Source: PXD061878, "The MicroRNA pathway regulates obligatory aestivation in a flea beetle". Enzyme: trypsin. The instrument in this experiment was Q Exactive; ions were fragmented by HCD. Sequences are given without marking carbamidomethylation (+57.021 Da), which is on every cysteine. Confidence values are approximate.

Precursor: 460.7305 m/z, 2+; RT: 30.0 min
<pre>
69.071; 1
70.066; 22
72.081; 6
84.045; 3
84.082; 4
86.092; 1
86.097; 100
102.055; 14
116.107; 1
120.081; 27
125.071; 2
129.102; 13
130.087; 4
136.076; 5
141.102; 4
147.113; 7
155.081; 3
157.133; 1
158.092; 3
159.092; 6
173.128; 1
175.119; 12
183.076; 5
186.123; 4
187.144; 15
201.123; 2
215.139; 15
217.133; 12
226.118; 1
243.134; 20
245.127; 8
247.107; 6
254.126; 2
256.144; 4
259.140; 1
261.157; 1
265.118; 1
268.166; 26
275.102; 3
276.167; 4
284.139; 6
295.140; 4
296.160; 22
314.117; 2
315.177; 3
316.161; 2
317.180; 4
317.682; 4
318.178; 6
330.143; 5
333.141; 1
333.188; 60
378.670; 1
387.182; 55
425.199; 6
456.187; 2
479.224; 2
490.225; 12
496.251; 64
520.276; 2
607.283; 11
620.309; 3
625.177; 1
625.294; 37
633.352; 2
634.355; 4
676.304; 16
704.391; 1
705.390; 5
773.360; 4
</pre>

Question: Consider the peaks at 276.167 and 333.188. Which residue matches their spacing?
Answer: With a residue mass of 57.021, glycine (G) matches the gap of 57.021.

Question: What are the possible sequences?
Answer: (-17.03)-QAIEYGTR
Reliability: 90%

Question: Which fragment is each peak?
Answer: 86.097 -> Imm-L/I, 496.251 -> y4, 333.188 -> y3, 625.294 -> y5, 268.166 -> a3, 296.160 -> b3, 243.134 -> int. IE, 215.139 -> int. IE-CO, 102.055 -> Imm-E, 175.119 -> y1, 607.283 -> y5-H2O, 425.199 -> b4, 183.076 -> b2, 136.076 -> Imm-Y, 276.167 -> y2, 155.081 -> a2, 158.092 -> y1-NH3, 315.177 -> y3-H2O, 84.045 -> a1, 316.161 -> y3-NH3, 479.224 -> y4-NH3, 259.140 -> y2-NH3

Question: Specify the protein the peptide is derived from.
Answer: Succinate--CoA ligase [ADP/GDP-forming] subunit alpha, mitochondrial (PSYICH_LOCUS4634, A0A9P0GB49), residues 58 to 65.

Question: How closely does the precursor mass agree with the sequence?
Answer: Calculated m/z: 460.7272; error: +7.1 ppm.